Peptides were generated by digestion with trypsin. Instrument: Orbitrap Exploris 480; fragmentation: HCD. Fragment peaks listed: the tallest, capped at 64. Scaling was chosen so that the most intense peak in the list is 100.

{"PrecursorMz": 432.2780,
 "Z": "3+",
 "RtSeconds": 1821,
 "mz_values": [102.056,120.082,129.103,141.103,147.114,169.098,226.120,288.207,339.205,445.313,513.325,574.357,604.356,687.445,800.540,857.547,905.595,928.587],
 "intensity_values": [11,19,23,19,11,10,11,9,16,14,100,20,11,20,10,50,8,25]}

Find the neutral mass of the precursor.
1293.812 Da, obtained as 3 × (m/z − 1.00728).

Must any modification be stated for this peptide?
No modification to report.

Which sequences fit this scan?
{"VGIPAGLIELGKK": "99%"}

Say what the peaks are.
imm. E 102.06
a2 129.10
internal PA-CO 141.10
y1 147.11
internal PA 169.10
internal PAG 226.12
internal GIPA 339.21
y4 445.31
y10++ 513.33
y5 574.36
y6 687.45
y8 857.55
y9 928.59

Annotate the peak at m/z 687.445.
The ion y6 gives the peak at m/z 687.445; it corresponds to the last 6 residues (IELGKK), charge 1+.

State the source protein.
L-threonine dehydrogenase (C3Y92_00550, A0A4P6HFU0, Solidesulfovibrio carbinolicus), residues 338 to 350.

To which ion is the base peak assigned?
The ion y10++ gives the peak at m/z 513.325; it corresponds to the last 10 residues (PAGLIELGKK), charge 2+.